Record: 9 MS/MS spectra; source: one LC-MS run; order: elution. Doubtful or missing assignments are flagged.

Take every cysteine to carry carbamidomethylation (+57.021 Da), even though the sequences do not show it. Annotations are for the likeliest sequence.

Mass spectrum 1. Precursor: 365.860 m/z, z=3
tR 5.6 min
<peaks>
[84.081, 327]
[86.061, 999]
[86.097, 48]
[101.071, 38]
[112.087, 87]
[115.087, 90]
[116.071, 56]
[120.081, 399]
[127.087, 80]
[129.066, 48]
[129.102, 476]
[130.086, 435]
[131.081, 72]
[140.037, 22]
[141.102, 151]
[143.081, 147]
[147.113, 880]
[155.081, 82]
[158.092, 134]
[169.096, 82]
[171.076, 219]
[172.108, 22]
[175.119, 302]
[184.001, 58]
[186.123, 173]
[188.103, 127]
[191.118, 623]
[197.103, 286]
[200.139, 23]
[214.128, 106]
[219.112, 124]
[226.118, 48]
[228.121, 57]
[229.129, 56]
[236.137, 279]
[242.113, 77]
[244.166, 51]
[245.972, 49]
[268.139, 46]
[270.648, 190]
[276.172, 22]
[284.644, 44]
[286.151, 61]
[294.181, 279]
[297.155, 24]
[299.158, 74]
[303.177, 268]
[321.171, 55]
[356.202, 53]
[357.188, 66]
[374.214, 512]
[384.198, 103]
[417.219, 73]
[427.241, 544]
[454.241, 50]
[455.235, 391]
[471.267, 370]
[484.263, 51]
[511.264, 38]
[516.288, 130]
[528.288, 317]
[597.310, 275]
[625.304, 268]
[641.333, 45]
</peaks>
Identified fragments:
175.12	y1 +R
303.18	y3 +GA
374.21	y4 +A
471.27	y5 +P
236.14	y5^2
528.29	y6 +G
641.33	y7 +P[+15.9949]
321.17	y7^2
214.13	b2 +GR
384.20	b4 +P[+15.9949]G
455.24	b5 +A
228.12	b5^2
284.64	b6^2 +P[+15.9949]
625.30	b7 +G
158.09	y1-NH3
229.13	y2-NH3
286.15	y3-NH3
356.20	y4-H2O
357.19	y4-NH3
454.24	y5-NH3
511.26	y6-NH3
197.10	b2-NH3
427.24	a5
597.31	a7
226.12	internal GPA
242.11	internal P[+15.9949]GA
297.16	internal PAGA
112.09	imm. R-NH3
Peptide candidates: {"GRP[+15.9949]GAP[+15.9949]GPAGAR": 0.75, "something else": 0.25}
Precursor neutral mass: 1094.558 Da

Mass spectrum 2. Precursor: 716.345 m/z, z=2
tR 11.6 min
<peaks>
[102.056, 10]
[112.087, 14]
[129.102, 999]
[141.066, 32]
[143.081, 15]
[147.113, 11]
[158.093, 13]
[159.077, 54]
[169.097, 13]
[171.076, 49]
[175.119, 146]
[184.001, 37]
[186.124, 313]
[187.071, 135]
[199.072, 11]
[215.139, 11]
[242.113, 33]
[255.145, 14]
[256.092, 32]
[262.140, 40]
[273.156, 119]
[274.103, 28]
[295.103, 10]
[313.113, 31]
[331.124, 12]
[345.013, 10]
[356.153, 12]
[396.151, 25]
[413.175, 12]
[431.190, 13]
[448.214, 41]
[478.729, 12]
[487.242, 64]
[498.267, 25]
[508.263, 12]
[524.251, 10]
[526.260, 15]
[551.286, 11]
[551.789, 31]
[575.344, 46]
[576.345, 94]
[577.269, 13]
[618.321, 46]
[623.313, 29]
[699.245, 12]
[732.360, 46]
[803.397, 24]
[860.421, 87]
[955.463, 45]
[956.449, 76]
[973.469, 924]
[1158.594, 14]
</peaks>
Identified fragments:
175.12	y1 +R
448.21	y4 +SGE
618.32	y6 +GL
732.36	y7 +N
803.40	y8 +A
860.42	y9 +G
973.47	y10 +P[+15.9949]
487.24	y10^2
551.29	y11^2 +K
1158.59	y12 +G
623.31	y13^2 +S
187.07	b2 +GE
274.10	b3 +S
331.12	b4 +G
158.09	y1-NH3
431.19	y4-NH3
955.46	y10-H2O
956.45	y10-NH3
478.73	y10-NH3^2
256.09	b3-H2O
313.11	b4-H2O
159.08	a2
143.08	internal P[+15.9949]G-CO
171.08	internal P[+15.9949]G
186.12	internal GK
242.11	internal P[+15.9949]GA
255.15	internal SGK-H2O
273.16	internal SGK
413.18	internal P[+15.9949]GANG
526.26	internal P[+15.9949]GANGL
102.06	imm. E
112.09	imm. R-NH3
Peptide candidates: {"GESGKP[+15.9949]GANGLSGER": 0.90}
Elemental formula: C56H94N20O24
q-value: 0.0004
Precursor neutral mass: 1430.675 Da

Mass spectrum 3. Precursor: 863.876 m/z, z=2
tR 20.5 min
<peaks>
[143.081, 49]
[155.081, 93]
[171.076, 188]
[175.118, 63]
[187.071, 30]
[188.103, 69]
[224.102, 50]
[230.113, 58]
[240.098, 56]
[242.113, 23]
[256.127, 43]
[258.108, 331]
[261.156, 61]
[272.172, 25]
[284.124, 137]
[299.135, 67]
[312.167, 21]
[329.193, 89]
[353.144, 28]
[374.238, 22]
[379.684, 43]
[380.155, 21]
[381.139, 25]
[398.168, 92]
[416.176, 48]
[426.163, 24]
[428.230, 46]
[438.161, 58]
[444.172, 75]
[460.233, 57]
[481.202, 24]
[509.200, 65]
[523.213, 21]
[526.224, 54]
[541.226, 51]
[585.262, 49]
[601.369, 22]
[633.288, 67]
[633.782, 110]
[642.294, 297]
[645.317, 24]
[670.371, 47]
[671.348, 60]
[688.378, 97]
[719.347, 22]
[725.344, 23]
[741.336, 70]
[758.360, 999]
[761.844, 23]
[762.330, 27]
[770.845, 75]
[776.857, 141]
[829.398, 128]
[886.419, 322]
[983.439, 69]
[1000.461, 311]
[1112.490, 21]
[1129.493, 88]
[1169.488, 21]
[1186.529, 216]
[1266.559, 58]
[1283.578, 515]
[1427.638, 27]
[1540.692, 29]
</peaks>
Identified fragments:
175.12	y1 +R
272.17	y2 +P
329.19	y3 +G
460.23	y4 +M
645.32	y6 +GQ
758.36	y7 +P[+15.9949]
829.40	y8 +A
886.42	y9 +G
1000.46	y10 +N
1129.49	y11 +E
1186.53	y12 +G
1283.58	y13 +P
642.29	y13^2
1427.64	y15 +GS
1540.69	y16 +P[+15.9949]
770.85	y16^2
187.07	b2 +GE
444.17	b5 +P[+15.9949]GS
541.23	b6 +P
312.17	y3-NH3
741.34	y7-NH3
983.44	y10-NH3
1169.49	y12-NH3
1266.56	y13-NH3
633.29	y13-H2O^2
633.78	y13-NH3^2
761.84	y16-H2O^2
762.33	y16-NH3^2
426.16	b5-H2O
523.21	b6-H2O
416.18	a5
143.08	internal P[+15.9949]G-CO
155.08	internal PG
171.08	internal P[+15.9949]G
224.10	internal GSP-H2O
240.10	internal P[+15.9949]GS-H2O
242.11	internal GSP
258.11	internal P[+15.9949]GS
284.12	internal PGE
299.14	internal P[+15.9949]GQ
398.17	internal PGEN
526.22	internal PGENGA
Peptide candidates: {"GEP[+15.9949]GSPGENGAP[+15.9949]GQMGPR": 0.70, "something else": 0.30}
Precursor neutral mass: 1725.737 Da

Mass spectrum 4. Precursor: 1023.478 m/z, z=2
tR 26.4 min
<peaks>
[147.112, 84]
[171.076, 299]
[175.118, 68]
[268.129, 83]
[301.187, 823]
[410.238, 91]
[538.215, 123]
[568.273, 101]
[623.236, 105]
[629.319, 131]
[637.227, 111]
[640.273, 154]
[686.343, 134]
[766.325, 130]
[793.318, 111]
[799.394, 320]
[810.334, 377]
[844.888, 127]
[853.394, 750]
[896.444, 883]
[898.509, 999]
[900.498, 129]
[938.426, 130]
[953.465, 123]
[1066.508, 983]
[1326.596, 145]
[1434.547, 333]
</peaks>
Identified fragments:
147.11	y1 +K
301.19	y3 +PG
629.32	y7
686.34	y8 +G
799.39	y9 +P[+15.9949]
896.44	y10 +P
953.47	y11 +G
1066.51	y12 +P[+15.9949]
853.39	y19^2
938.43	y21^2 +P[+15.9949]G
844.89	y19-NH3^2
171.08	internal P[+15.9949]G
268.13	internal P[+15.9949]GP
Peptide candidates: {"GLP[+15.9949]GPP[+15.9949]GSNGNP[+15.9949]GPP[+15.9949]GPSGSPGK": 0.35, "something else": 0.65}
Precursor neutral mass: 2044.941 Da

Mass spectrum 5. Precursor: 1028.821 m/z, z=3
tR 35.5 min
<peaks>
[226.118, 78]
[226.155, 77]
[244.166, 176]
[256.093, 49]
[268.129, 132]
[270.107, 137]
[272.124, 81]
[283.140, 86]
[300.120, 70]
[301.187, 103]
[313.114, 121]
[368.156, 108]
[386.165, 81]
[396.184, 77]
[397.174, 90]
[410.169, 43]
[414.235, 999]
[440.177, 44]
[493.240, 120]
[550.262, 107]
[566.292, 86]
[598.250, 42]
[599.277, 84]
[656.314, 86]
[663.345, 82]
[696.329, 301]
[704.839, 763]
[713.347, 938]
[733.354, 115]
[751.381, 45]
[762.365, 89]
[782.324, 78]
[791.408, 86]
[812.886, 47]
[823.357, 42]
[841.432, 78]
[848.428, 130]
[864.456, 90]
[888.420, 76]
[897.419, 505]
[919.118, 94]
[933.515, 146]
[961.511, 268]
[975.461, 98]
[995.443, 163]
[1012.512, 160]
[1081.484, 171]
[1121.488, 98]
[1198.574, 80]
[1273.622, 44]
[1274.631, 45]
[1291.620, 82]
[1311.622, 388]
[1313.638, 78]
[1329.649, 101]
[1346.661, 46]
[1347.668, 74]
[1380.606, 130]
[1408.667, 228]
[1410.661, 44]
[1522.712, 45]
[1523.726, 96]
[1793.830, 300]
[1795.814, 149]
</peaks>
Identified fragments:
244.17	y2 +PK
301.19	y3 +G
414.24	y4 +P[+15.9949]
713.35	y7 +P[+15.9949]GE
841.43	y8 +K
1012.51	y10 +NG
1198.57	y12 +GE
1311.62	y13 +P[+15.9949]
656.31	y13^2
1408.67	y14 +P
704.84	y14^2
733.35	y15^2 +G
1522.71	y16 +G
1793.83	y19 +P[+15.9949]GT
897.42	y19^2
598.25	b7
823.36	b9 +PQ
1291.62	b14
226.16	y2-H2O
696.33	y7-NH3
888.42	y19-H2O^2
256.09	b3-H2O
313.11	b4-H2O
410.17	b5-H2O
975.46	b11-H2O
1273.62	b14-H2O
226.12	internal PQ
268.13	internal GPP[+15.9949]
272.12	internal P[+15.9949]GT
283.14	internal GPQ
300.12	internal P[+15.9949]GE
386.17	internal P[+15.9949]GTGG
397.17	internal PP[+15.9949]GE
493.24	internal PP[+15.9949]GPQ
550.26	internal PP[+15.9949]GPQG
566.29	internal P[+15.9949]GPQGL
599.28	internal P[+15.9949]GENGK
1274.63	b14-H2O isotope
Peptide candidates: {"GDTGPP[+15.9949]GPQGLQGLP[+15.9949]GTGGPP[+15.9949]GENGKP[+15.9949]GEP[+15.9949]GPK": 0.40, "something else": 0.60}
Precursor neutral mass: 3083.441 Da

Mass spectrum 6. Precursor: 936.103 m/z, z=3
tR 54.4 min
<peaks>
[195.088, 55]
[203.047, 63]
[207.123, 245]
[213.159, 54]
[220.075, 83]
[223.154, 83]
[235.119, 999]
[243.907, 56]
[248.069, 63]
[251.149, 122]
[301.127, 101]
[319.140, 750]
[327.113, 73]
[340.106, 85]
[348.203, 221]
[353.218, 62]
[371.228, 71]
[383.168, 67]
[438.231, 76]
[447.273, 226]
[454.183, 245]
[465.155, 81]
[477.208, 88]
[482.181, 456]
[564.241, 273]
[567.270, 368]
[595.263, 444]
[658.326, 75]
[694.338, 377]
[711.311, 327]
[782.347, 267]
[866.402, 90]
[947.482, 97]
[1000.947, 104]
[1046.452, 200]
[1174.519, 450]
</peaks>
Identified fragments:
319.14	y2 +HY
477.21	y4 +GT
564.24	y5 +S
711.31	y6 +F
782.35	y7 +A
1046.45	y9 +TY
1174.52	y11 +GA
248.07	b2 +CS
482.18	b4 +PH
595.26	b5 +L
694.34	b6 +V
301.13	y2-H2O
327.11	b3-H2O
947.48	b9-H2O
220.08	a2
454.18	a4
567.27	a5
195.09	internal HG
207.12	internal PH-CO
213.16	internal LV
223.15	internal HL-CO
235.12	internal PH
251.15	internal HL
348.20	internal PHL
371.23	internal VLSA
383.17	internal SGTH
447.27	internal PHLV
Peptide candidates: {"CSPHLVLSALTSDNHGATYAFSGTHY": 0.90}
Elemental formula: C123H180N34O40S
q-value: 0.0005
Precursor neutral mass: 2805.287 Da
Specificity: one end was not made by the enzyme

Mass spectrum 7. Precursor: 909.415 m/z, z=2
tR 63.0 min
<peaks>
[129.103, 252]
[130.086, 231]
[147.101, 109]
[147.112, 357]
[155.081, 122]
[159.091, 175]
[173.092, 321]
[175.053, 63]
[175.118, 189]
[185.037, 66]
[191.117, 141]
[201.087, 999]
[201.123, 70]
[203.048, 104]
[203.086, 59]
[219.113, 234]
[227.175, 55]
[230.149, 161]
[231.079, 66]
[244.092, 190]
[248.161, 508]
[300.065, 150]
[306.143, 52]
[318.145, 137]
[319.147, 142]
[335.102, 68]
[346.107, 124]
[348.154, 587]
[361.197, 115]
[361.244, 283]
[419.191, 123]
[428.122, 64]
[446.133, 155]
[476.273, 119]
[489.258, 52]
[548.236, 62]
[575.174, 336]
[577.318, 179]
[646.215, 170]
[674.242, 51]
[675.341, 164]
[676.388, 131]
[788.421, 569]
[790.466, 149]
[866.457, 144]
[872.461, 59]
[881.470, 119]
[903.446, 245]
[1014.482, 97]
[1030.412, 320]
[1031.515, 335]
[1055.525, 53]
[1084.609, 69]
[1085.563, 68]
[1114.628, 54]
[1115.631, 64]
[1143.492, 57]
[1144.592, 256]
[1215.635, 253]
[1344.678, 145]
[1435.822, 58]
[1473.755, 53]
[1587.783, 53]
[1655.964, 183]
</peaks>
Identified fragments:
175.12	y1 +R
361.20	y2 +W
489.26	y3 +Q
675.34	y4 +W
788.42	y5 +L
903.45	y6 +D
1031.52	y7 +Q
1144.59	y8 +I
1215.64	y9 +A
1344.68	y10 +E
346.11	b3 +M[+15.9949]TD[-18.0106]
674.24	b6 +QEA
1030.41	b9 +IQD
1143.49	b10 +L
1014.48	y7-NH3
231.08	b2-H2O
159.09	imm. W
Peptide candidates: {"M[+15.9949]TD[-18.0106]QEAIQDLWQWR": 0.55, "M[+15.9949]T[-18.0106]DQEAIQDLWQWR": 0.35}
Precursor neutral mass: 1816.815 Da

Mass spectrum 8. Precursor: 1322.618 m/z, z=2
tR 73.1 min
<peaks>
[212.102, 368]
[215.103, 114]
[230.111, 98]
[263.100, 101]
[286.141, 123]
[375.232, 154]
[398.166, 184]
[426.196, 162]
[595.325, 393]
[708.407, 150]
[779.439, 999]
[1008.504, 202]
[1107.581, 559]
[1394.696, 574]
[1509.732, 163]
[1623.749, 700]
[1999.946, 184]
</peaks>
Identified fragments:
375.23	y3 +VTR
595.33	y5 +GY
708.41	y6 +L
779.44	y7 +A
1008.50	y9 +ND
1107.58	y10 +V
1394.70	y13 +ATD
1509.73	y14 +D
1623.75	y15 +N
230.11	b3 +ASA
212.10	b3-H2O
426.20	b5-H2O
215.10	internal VD
286.14	internal AVD
Peptide candidates: {"ASAVDAMDFINDATDVNDALGYVTR": 0.90}
Elemental formula: C112H174N30O42S
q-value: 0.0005
Precursor neutral mass: 2643.221 Da
Specificity: one end was not made by the enzyme

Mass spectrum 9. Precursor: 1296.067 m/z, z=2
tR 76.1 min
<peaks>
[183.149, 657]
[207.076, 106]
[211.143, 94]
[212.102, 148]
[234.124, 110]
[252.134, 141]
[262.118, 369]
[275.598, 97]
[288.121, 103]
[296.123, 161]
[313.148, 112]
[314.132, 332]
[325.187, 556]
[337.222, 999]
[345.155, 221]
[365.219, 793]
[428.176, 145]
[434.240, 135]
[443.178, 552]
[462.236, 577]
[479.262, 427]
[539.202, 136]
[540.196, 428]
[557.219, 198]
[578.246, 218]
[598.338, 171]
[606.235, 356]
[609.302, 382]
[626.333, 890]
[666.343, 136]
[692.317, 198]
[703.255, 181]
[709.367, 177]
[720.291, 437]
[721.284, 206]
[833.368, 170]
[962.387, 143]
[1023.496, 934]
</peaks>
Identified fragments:
1023.50	y9
212.10	b2 +NP
313.15	b3 +T
428.18	b4 +D
557.22	b5 +E
720.29	b6 +Y
833.37	b7 +L
296.12	b3-NH3
539.20	b5-H2O
540.20	b5-NH3
703.26	b6-NH3
252.13	internal PGP
288.12	internal SEA
314.13	internal PTD
325.19	internal PIN
365.22	internal PGPI
443.18	internal PTDE
479.26	internal PGPIN
606.24	internal PTDEY
626.33	internal PGPINF
Peptide candidates: {"NPTDEYLEGMMSEAPGPINFTMF": 0.90}
Elemental formula: C114H167N25O38S3
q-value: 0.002
Precursor neutral mass: 2590.119 Da
Specificity: one end was not made by the enzyme

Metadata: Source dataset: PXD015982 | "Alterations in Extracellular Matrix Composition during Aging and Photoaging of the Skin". This sample is of Homo sapiens origin. The protease used was trypsin. Instrument for these spectra: LTQ Orbitrap Velos.